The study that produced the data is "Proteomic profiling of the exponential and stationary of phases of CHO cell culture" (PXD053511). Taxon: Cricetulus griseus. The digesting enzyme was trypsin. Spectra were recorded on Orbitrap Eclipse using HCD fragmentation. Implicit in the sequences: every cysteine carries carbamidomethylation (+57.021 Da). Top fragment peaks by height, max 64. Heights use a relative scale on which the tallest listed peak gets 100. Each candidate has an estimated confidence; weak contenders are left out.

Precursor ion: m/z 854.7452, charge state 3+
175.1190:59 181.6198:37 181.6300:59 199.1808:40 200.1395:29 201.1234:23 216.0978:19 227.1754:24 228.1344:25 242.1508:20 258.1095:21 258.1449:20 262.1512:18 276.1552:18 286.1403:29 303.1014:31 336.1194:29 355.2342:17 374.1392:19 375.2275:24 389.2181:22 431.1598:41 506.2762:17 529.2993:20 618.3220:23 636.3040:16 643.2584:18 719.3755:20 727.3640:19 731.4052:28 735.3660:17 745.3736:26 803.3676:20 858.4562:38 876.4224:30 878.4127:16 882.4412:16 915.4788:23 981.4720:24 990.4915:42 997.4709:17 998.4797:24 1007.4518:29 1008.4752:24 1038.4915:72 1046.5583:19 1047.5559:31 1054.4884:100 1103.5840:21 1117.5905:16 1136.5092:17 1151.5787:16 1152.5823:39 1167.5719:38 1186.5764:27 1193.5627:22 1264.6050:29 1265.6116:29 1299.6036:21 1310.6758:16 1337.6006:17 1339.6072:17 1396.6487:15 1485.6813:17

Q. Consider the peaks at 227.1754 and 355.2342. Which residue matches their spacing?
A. They sit 128.0588 apart, and that matches glutamine (Q) (residue mass 128.0586).

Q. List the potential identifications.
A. ILQSSSEIGYDAMLGDFVNM[Oxidation]VEK (very strong, 99%)

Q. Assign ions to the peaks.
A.
mz,ion
199.1808,a2
227.1754,b2
258.1449,y2-H2O
276.1552,y2
286.1403,internal-LGD
336.1194,internal-GYD
355.2342,b3
375.2275,y3
529.2993,b5
636.3040,y5
727.3640,b7-H2O
735.3660,y6
745.3736,b7
858.4562,b8
882.4412,y7
915.4788,b9
990.4915,y9-CH4SO
997.4709,y8
1054.4884,y9
1167.5719,y10
1193.5627,b11
1264.6050,b12
1265.6116,b12 isotope
Likely also present: LFQVSTLDAALSGNLSGAEGFTTQEDQEMLSR (4+, m/z 854.67): y1 175.1190, y2 262.1512, b3 389.2181, y4 506.2762, y8 1007.4518, b10 1046.5583, y11 1337.6006